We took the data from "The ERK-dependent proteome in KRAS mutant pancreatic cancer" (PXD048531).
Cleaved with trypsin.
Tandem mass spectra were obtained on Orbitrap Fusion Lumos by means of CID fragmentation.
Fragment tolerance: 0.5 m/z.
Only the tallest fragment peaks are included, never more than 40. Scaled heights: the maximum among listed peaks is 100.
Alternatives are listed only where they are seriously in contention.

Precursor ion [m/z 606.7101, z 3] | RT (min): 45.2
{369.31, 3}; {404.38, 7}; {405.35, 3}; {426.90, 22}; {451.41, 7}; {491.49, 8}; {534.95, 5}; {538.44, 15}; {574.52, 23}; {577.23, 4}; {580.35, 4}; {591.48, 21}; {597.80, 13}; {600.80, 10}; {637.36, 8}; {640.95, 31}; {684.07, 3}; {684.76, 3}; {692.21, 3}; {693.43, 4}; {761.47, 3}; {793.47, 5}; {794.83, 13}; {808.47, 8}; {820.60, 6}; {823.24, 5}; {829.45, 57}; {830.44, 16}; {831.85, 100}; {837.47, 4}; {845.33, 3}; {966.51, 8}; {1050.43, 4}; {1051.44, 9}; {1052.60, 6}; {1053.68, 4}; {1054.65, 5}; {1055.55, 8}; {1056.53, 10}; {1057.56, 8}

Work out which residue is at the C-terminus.
Lysine, K.

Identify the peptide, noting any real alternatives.
(+304.21)-K(+304.21)DESLVSK(+304.21) (prob. 0.99)

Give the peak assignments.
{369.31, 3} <b1^2+>; {404.38, 7} <?>; {405.35, 3} <?>; {426.90, 22} <b2^2+>; {451.41, 7} <y1>; {491.49, 8} <b3^2+>; {534.95, 5} <b4^2+>; {538.44, 15} <y2>; {574.52, 23} <?>; {577.23, 4} <?>; {580.35, 4} <?>; {591.48, 21} <b5^2+>; {597.80, 13} <?>; {600.80, 10} <parent-H2O^3+>; {637.36, 8} <y3>; {640.95, 31} <b6^2+>; {684.07, 3} <?>; {684.76, 3} <b7^2+>; {692.21, 3} <?>; {693.43, 4} <?>; {761.47, 3} <?>; {793.47, 5} <?>; {794.83, 13} <?>; {808.47, 8} <?>; {820.60, 6} <?>; {823.24, 5} <?>; {829.45, 57} <?>; {830.44, 16} <?>; {831.85, 100} <?>; {837.47, 4} <y5>; {845.33, 3} <?>; {966.51, 8} <y6>; {1050.43, 4} <?>; {1051.44, 9} <?>; {1052.60, 6} <?>; {1053.68, 4} <?>; {1054.65, 5} <?>; {1055.55, 8} <?>; {1056.53, 10} <?>; {1057.56, 8} <?>

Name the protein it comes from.
Nucleoporin NUP35 (NUP35, Q8NFH5), residues 311 to 318.